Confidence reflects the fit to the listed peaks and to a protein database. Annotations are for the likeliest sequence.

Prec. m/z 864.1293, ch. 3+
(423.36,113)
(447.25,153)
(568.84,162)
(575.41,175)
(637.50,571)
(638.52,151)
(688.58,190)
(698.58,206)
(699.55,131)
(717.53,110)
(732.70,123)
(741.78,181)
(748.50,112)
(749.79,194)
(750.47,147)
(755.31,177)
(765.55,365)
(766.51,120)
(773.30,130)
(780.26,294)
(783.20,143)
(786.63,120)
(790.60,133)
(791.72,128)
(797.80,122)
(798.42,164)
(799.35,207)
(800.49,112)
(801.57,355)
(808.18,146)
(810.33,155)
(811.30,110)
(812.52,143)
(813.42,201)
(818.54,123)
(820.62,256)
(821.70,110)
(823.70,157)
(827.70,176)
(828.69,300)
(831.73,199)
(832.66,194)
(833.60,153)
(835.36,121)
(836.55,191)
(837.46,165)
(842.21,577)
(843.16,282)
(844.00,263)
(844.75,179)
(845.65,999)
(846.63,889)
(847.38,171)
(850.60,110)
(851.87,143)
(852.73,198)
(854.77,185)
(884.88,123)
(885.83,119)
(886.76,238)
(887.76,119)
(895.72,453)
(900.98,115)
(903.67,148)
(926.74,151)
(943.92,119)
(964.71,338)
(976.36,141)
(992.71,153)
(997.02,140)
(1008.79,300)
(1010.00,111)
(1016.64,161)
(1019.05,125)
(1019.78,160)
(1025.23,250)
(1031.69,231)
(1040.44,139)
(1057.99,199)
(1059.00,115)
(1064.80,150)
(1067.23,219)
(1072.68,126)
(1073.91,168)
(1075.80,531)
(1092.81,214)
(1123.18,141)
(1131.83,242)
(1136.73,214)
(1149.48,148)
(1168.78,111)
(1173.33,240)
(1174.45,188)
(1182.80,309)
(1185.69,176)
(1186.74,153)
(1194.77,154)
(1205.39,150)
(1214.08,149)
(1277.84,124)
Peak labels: [(447.25, "y4"), (575.41, "y5"), (688.58, "y6"), (801.57, "y7"), (964.71, "y8"), (1092.81, "y9"), (1277.84, "y11"), (1025.23, "y18++"), (1075.80, "y19++"), (1182.80, "y21++"), (828.69, "b8"), (1185.69, "b11"), (895.72, "b16++"), (1008.79, "b18++"), (1173.33, "b21++"), (1072.68, "b10 or b19++"), (1186.74, "b11 13C")]
Putative peptide: IITITGTQDQ[+0.9840]IQNAQYLLQNSVK (60%) / IITITGTQ[+0.9840]DQIQNAQYLLQNSVK (25%) / IITITGTQDQIQ[+0.9840]NAQYLLQNSVK (5%)
Protein's organism: Homo sapiens
Measured neutral mass: 2589.366 Da

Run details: organism=Homo sapiens. Sample details: strain: HEK293T; material: cells; treatment: bait: MALAT1-targeting guide RNA; method: CARPID proximity labelling, LC-MS/MS. Digestion of the proteins employed trypsin. Fragments were measured at unit resolution, so match them within 0.5 m/z.